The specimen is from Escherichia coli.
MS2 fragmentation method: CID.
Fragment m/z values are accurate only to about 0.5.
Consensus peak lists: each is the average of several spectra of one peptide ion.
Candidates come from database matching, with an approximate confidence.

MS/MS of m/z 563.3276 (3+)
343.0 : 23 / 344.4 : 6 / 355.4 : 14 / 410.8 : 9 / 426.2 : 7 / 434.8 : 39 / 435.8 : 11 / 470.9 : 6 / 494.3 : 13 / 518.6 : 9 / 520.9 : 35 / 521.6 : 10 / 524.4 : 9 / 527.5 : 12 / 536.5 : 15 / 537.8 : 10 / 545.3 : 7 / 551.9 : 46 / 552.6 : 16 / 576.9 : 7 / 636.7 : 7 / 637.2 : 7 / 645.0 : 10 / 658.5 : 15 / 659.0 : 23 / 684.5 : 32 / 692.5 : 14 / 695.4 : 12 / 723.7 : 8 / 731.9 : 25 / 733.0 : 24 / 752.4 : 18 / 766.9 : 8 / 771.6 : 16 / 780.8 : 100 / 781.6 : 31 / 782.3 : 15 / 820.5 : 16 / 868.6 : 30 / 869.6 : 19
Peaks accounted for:
ion	m/z
y5	684.5
y5 2+	343.0
y6 +S	771.6
y7 +P	868.6
y7 2+	434.8
y9 2+ +GK	527.5
y10 2+ +V	576.9
y11 2+ +Y	658.5
y12 2+ +F	731.9
y13 2+ +P	780.8
y13 3+	520.9
b4	536.5
b6 +VG	692.5
b7 +K	820.5
b7 2+	410.8
b3-H2O	355.4
y7 iso1	869.6
Leading candidate: KPFYVGKPSPWIIR (99%)
Modified residues: none
Elemental formula: C84H126N20O17
Theoretical neutral mass: 1686.9610 Da
Backbone bonds with an ion: 9 of 13
From protein: Ribonucleotide monophosphatase NagD (nagD, P0AF24)
Position in protein: 170-183
Species: Escherichia coli
Order taken from the database: P10-R14